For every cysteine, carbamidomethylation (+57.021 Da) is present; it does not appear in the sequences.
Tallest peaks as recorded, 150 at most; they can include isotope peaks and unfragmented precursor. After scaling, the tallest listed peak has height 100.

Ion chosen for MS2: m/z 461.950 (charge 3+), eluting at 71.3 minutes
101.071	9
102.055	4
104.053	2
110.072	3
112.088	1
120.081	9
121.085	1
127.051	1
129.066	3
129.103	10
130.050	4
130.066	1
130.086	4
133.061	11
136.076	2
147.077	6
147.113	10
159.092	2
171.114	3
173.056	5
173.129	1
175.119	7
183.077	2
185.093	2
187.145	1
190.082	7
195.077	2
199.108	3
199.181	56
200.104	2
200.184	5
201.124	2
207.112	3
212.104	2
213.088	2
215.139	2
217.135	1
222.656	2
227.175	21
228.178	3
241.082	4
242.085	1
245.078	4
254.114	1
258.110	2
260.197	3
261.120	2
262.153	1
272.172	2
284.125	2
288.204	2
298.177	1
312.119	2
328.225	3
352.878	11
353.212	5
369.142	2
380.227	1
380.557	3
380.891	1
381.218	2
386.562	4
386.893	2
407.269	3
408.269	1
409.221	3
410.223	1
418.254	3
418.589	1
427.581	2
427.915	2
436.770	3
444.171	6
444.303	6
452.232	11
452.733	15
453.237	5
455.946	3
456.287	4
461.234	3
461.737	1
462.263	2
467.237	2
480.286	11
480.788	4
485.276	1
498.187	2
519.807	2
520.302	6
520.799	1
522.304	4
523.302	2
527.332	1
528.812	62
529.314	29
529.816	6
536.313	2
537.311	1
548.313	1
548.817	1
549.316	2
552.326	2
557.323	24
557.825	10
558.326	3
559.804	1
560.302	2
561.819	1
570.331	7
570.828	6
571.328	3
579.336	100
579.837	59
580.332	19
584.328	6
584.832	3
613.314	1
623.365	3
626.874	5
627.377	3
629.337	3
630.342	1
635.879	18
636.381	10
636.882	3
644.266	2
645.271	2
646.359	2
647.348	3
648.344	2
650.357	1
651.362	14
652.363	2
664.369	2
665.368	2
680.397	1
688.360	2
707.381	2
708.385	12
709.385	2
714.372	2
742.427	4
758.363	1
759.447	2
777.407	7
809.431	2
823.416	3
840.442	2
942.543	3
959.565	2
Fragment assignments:
m/z 175.119: y1 +R
m/z 288.204: y2 +L
m/z 444.303: y3 +R
m/z 222.656: y3²⁺
m/z 646.359: y5 +SD
m/z 759.447: y6 +L
m/z 380.227: y6²⁺
m/z 436.770: y7²⁺ +I
m/z 959.565: y8 +S
m/z 480.286: y8²⁺
m/z 528.812: y9²⁺ +P
m/z 352.878: y9³⁺
m/z 579.336: y10²⁺ +T
m/z 386.562: y10³⁺
m/z 635.879: y11²⁺ +I
m/z 227.175: b2 +LI
m/z 328.225: b3 +T
m/z 629.337: y5-NH3
m/z 742.427: y6-NH3
m/z 942.543: y8-NH3
m/z 519.807: y9-H2O²⁺
m/z 520.302: y9-NH3²⁺
m/z 570.331: y10-H2O²⁺
m/z 626.874: y11-H2O²⁺
m/z 407.269: b4-H2O
m/z 199.181: a2
m/z 455.946: parent-H2O³⁺
m/z 171.114: int. TP-CO
m/z 173.129: int. SI-CO
m/z 185.093: int. PS
m/z 187.145: int. IT-CO
m/z 199.108: int. TP
m/z 201.124: int. SI
m/z 215.139: int. IT
m/z 298.177: int. PSI
m/z 112.088: imm(R-NH3)
m/z 200.184: a2 M+1
m/z 228.178: b2 M+1
m/z 353.212: y9³⁺ M+1
m/z 386.893: y10³⁺ M+1
m/z 408.269: b4-H2O M+1
m/z 480.788: y8²⁺ M+1
m/z 520.799: y9-NH3²⁺ M+1
m/z 529.314: y9²⁺ M+1
m/z 529.816: y9²⁺ M+2
m/z 570.828: y10-H2O²⁺ M+1
m/z 571.328: y10-H2O²⁺ M+2
m/z 579.837: y10²⁺ M+1
m/z 627.377: y11-H2O²⁺ M+1
m/z 630.342: y5-NH3 M+1
m/z 636.381: y11²⁺ M+1
m/z 636.882: y11²⁺ M+2
Possible peptides:
1. LITPSILSDRLR, almost certain
Modifications: none | Molecular formula: C61H110N18O18 | Explained intensity: 58% | Backbone bonds with an ion: 10 of 11 | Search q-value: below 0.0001 | Order not shown by the fragments: S8-D9

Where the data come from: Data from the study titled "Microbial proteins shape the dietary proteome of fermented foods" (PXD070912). Recorded for this sample: material: tempeh; extract: SDS lysate, S-Trap tryptic peptides. Proteolysis: trypsin. How were the spectra acquired? On Orbitrap Exploris 480, using HCD.